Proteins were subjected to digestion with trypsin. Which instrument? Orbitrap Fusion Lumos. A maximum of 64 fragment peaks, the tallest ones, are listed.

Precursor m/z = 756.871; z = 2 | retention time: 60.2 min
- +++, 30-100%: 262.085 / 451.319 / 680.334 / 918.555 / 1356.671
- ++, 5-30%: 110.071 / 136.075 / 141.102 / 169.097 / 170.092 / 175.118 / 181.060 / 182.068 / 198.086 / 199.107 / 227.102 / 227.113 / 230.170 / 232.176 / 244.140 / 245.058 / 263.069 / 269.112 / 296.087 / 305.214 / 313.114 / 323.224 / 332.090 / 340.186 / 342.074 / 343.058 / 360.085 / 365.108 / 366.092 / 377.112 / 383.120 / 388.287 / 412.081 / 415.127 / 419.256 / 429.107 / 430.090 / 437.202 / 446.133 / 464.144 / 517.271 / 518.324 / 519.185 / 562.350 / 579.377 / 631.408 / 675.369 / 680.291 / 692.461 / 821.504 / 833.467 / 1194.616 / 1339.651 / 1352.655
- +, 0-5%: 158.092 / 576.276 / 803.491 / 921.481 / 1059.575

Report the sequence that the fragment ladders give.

The precursor sits at m/z 756.871 with charge 2+, so the neutral mass is 1511.727 Da.

y series, read from the C-terminus, starting from water plus a proton (19.018):
y1 451.319: +432.301 = K(+304.21)
y2 579.377: +128.058 = Q
y3 692.461: +113.084 = L/I
y4 821.504: +129.043 = E
y5 918.555: +97.051 = P
Whole peptide (MH+) minus the last y ion: 594.18 = an open gap

The b-ion series, read from the N-terminus, with a start of 1.007 (one proton):
b2 262.085: +261.078 = a gap that could be C(+57.02) + T, or M(+15.99) + N
b3 377.112: +115.027 = D
b4 464.144: +87.032 = S

Across the two ladders, b 464.144 to the complement of y 918.555: 131.04 = M

These steps get as far as [gap 261.078]DSMPELQK[TMTpro], leaving the gaps open. Read L as L or I.

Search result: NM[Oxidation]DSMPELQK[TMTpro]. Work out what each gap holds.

261.078 = NM[Oxidation] (calculated 261.078)
The peptide's calculated mass is 1511.728 Da.

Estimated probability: 99%
Interpreted peaks:
| m/z | ion |
|---|---|
| 198.086 | b2-CH4SO |
| 245.058 | b2-NH3 |
| 262.085 | b2 |
| 305.214 | cleaved tag |
| 313.114 | b3-CH4SO |
| 340.186 | internal PEL |
| 360.085 | b3-NH3 |
| 377.112 | b3 |
| 446.133 | b4-H2O |
| 451.319 | y1 |
| 464.144 | b4 |
| 562.350 | y2-NH3 |
| 579.377 | y2 |
| 692.461 | y3 |
| 803.491 | y4-H2O |
| 821.504 | y4 |
| 918.555 | y5 |